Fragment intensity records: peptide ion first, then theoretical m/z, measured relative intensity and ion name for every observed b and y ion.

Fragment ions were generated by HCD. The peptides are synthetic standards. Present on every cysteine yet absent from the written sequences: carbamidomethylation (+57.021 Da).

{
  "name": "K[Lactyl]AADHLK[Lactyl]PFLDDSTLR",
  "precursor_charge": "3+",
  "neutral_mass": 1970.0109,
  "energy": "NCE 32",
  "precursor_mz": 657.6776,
  "mz": [175.119, 288.203, 298.145, 389.251, 454.745, 476.283, 503.272, 532.275, 576.806, 591.310, 706.337, 708.367, 791.891, 819.421, 842.415, 850.436, 885.955, 908.484, 966.489, 1005.536, 1063.542, 1152.605, 1263.658],
  "i": [72, 9, 22, 1, 37, 14, 32, 32, 4, 56, 84, 77, 3, 47, 10, 13, 20, 96, 19, 1, 100, 11, 2],
  "label": ["y1", "y2", "b5(2+)", "y3", "b7(2+)", "y4", "b8(2+)", "y9(2+)", "b9(2+)", "y5", "y6", "b6", "b13(2+)", "y7", "b14(2+)", "y14(2+)", "y15(2+)", "b7", "y8", "b8", "y9", "b9", "y10"]
}

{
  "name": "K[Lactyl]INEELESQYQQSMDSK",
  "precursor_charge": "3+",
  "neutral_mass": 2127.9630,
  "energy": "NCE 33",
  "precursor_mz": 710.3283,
  "mz": [147.113, 234.145, 284.126, 314.207, 349.172, 412.184, 428.250, 480.212, 557.293, 567.244, 686.336, 695.303, 799.420, 823.361, 928.462, 986.425, 1114.483, 1201.515],
  "i": [46, 68, 11, 23, 28, 9, 14, 24, 32, 74, 93, 42, 45, 47, 20, 100, 8, 20],
  "label": ["y1", "y2", "y5(2+)", "b2", "y3", "y7(2+)", "b3", "y4", "b4", "y5", "b5", "y6", "b6", "y7", "b7", "y8", "y9", "y10"]
}

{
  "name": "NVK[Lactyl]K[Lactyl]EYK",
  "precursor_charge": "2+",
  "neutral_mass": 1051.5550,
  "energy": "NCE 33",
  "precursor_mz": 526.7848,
  "mz": [147.113, 214.119, 310.176, 414.235, 439.219, 614.351, 639.335, 839.451, 906.457],
  "i": [93, 4, 3, 9, 100, 7, 57, 5, 9],
  "label": ["y1", "b2", "y2", "b3", "y3", "b4", "y4", "y5", "b6"]
}

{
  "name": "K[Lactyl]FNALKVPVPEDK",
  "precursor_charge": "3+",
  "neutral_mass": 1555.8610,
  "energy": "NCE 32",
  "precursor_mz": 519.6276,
  "mz": [147.113, 244.621, 262.140, 267.140, 342.682, 387.729, 391.182, 437.263, 485.790, 488.235, 587.304, 605.346, 646.356, 648.372, 684.356, 774.451, 783.425, 873.519, 1069.641],
  "i": [28, 1, 28, 1, 11, 18, 2, 1, 4, 100, 4, 1, 1, 2, 64, 25, 5, 13, 1],
  "label": ["y1", "y4(2+)", "y2", "b4(2+)", "y6(2+)", "b6(2+)", "y3", "b7(2+)", "b8(2+)", "y4", "y5", "y11(2+)", "b5", "b11(2+)", "y6", "b6", "y7", "b7", "b9"]
}

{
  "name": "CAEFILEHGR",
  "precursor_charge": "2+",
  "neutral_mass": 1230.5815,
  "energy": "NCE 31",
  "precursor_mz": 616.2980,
  "mz": [175.119, 232.075, 232.140, 306.167, 361.118, 369.199, 498.242, 500.764, 508.186, 536.283, 611.326, 621.270, 724.410, 734.354, 863.397, 871.478, 1000.456, 1000.521, 1057.477, 1071.558],
  "i": [51, 57, 17, 6, 71, 52, 39, 9, 23, 12, 100, 4, 53, 2, 1, 50, 1, 50, 1, 7],
  "label": ["y1", "b2", "y2", "y5(2+)", "b3", "y3", "y4", "y8(2+)", "b4", "y9(2+)", "y5", "b5", "y6", "b6", "b7", "y7", "b8", "y8", "b9", "y9"]
}

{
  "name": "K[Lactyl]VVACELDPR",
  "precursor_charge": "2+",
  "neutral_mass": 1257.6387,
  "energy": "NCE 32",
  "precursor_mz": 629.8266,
  "mz": [175.119, 272.172, 300.192, 315.166, 387.199, 399.260, 470.297, 500.283, 542.771, 872.455],
  "i": [24, 100, 14, 1, 3, 10, 2, 1, 2, 1],
  "label": ["y1", "y2", "b2", "y5(2+)", "y3", "b3", "b4", "y4", "b9(2+)", "b7"]
}

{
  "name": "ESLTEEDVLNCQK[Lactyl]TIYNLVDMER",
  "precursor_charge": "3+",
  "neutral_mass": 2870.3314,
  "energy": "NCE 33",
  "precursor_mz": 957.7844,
  "mz": [175.119, 217.082, 330.166, 435.202, 550.229, 762.381, 876.424, 1039.488, 1152.572, 1253.620],
  "i": [100, 28, 22, 24, 15, 23, 22, 60, 34, 21],
  "label": ["y1", "b2", "b3", "y3", "y4", "y6", "y7", "y8", "y9", "y10"]
}

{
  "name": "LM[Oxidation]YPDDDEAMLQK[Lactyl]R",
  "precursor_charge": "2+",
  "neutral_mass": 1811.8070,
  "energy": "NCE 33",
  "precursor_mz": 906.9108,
  "mz": [175.119, 261.127, 375.235, 424.190, 503.294, 616.378, 695.319, 747.418, 776.851, 818.455, 947.498, 1062.525, 1177.552, 1292.579, 1389.631, 1552.695],
  "i": [25, 72, 13, 12, 12, 21, 16, 17, 16, 23, 18, 15, 20, 22, 100, 29],
  "label": ["y1", "b2", "y2", "b3", "y3", "y4", "y11(2+)", "y5", "y12(2+)", "y6", "y7", "y8", "y9", "y10", "y11", "y12"]
}